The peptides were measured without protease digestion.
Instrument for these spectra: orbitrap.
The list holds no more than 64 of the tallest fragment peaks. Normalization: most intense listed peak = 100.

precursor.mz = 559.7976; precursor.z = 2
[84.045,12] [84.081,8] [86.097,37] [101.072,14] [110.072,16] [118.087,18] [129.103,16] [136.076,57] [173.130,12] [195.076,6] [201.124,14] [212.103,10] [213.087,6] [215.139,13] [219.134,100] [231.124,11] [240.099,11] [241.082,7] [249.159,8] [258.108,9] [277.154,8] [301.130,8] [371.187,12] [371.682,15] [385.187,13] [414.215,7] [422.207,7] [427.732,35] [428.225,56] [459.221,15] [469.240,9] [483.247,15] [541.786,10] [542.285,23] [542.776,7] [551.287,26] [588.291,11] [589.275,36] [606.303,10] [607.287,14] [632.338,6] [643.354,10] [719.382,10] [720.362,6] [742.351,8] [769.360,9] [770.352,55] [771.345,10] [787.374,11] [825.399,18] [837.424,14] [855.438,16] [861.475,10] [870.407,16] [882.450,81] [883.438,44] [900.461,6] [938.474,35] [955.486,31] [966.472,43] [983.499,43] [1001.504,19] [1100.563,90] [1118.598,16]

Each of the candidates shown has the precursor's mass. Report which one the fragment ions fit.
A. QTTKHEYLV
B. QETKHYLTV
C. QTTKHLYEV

B, i.e. QETKHYLTV.

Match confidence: 99%
Labelled peaks:
Imm-E-H2O 84.045
Imm-K-NH3 84.081
Imm-L/I 86.097
a1 101.072
Imm-H 110.072
y1 118.087
Imm-Y 136.076
y2-H2O 201.124
int LT 215.139
y2 219.134
b2-H2O 240.099
b2-NH3 241.082
int YL-CO 249.159
b2 258.108
int YL 277.154
int HY 301.130
b6-H2O(2+) 385.187
int HYL 414.215
b4-H2O 469.240
precursor-NH3(2+) 551.287
b5-H2O 606.303
b5-NH3 607.287
y5 632.338
b6-H2O 769.360
b6-NH3 770.352
b6 787.374
y7 861.475
b7-H2O 882.450
b7-NH3 883.438
b7 900.461
b8-H2O 983.499
b8 1001.504